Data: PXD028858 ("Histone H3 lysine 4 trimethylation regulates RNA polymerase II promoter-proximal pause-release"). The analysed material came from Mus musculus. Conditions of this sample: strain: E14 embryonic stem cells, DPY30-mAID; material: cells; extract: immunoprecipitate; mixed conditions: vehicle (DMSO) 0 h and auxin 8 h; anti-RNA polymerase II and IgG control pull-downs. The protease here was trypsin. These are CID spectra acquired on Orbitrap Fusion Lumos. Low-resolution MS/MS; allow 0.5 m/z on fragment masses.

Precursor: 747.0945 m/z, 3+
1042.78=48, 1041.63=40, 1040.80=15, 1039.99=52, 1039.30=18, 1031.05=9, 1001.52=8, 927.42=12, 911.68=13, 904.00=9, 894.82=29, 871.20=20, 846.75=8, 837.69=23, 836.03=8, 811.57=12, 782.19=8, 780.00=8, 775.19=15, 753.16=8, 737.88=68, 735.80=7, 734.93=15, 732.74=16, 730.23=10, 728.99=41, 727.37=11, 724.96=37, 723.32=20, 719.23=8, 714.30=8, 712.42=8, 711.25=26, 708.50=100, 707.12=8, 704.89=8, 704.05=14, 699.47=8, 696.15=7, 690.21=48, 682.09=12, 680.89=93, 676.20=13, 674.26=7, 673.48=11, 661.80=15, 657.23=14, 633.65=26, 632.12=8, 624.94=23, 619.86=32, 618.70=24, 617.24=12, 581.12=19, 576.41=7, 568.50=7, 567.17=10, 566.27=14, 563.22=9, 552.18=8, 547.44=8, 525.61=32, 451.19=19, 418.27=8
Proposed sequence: (tmtpro)-IEEVPELPLVVEDK(tmtpro) and a sodium ion in place of a proton (+21.982 Da), position not fixed by the fragments 40%
Measured neutral mass: 2238.262 Da
Peak labels:
| m/z | ion |
|---|---|
| 451.19 | y1 |
| 566.27 | y2 |
| 563.22 | y7(2+) |
| 619.86 | y8(2+) |
| 911.68 | y13(2+) |
| 418.27 | b1 |
| 547.44 | b2 |
| 1001.52 | b6 |
| 837.69 | b12(2+) |
| 699.47 | y3-18 |
| 753.16 | b11-18(2+) |